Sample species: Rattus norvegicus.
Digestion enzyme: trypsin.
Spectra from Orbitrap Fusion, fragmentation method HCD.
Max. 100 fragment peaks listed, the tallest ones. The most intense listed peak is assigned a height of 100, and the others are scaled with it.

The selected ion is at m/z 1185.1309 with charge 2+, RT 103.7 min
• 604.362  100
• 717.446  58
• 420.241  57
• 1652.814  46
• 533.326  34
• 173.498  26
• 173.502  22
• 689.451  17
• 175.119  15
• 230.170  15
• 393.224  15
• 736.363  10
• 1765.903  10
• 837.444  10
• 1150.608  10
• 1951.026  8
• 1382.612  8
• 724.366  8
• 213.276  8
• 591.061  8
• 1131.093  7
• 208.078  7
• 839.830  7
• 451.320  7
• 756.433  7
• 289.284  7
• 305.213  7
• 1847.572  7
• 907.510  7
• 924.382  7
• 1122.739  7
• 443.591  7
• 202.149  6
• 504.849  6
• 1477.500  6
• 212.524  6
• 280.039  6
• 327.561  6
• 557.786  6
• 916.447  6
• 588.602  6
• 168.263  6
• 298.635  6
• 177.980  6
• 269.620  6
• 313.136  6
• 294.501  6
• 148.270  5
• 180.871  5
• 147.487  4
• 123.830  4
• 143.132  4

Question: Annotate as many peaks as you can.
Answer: 175.119: y1, 305.213: tag ion, 393.224: y3, 420.241: b1, 533.326: b2, 604.362: b3, 689.451: a4, 717.446: b4, 724.366: y6, 837.444: y7, 1150.608: y10, 1652.814: y14, 1765.903: y15

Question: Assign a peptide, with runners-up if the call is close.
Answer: (tmtpro)-DLALPFEEAEILTTEAFR
Assignment confidence: very high

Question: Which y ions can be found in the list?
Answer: y1, y3, y6, y7, y10, y14 and y15.

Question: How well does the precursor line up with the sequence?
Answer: Calculation gives m/z 1185.1316, hence an error of -0.6 ppm.

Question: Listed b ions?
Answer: b1, b2, b3 and b4.